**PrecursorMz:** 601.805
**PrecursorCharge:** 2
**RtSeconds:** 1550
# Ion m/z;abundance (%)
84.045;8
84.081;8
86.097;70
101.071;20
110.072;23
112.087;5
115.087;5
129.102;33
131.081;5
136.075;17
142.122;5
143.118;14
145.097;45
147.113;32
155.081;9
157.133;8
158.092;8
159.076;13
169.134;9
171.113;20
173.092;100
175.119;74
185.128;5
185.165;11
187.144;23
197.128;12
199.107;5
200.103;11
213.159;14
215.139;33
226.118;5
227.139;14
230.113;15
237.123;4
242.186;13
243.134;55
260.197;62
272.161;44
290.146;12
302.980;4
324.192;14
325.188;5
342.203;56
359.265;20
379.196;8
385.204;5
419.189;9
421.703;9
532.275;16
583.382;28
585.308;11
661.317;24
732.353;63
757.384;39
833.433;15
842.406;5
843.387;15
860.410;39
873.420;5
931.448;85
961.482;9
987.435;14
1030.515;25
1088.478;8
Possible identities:
1) TAVAQAELEDR [99%]
Chemical formula: C49H83N15O20 | Bonds covered: 9 of 10 | Organism: Frankia alni | Neutral mass: 1201.595 Da | Residues whose order the peaks leave open: T1-A2
Fragment matches: 175.119 = y1 | 290.146 = y2 | 419.189 = y3 | 532.275 = y4 | 661.317 = y5 | 732.353 = y6 | 860.410 = y7 | 931.448 = y8 | 1030.515 = y9 | 173.092 = b2 | 272.161 = b3 | 158.092 = y1-NH3 | 842.406 = y7-H2O | 843.387 = y7-NH3 | 421.703 = y7-H2O(2+) | 155.081 = b2-H2O | 325.188 = b4-H2O | 145.097 = a2 | 143.118 = AV-CO internal | 171.113 = AV internal | 200.103 = AQ internal | 215.139 = EL-CO internal | 243.134 = EL internal | 84.045 = imm(E-H2O) | 86.097 = imm(L/I) | 101.071 = imm(Q) | 112.087 = imm(R-NH3)

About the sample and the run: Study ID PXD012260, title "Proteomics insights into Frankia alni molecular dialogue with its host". Taxon: Frankia alni ACN14a. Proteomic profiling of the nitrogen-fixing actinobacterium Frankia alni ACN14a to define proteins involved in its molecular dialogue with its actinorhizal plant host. The sample: strain: ACN14a. Protease for the digest: trypsin. Mass spectrometer: Q Exactive.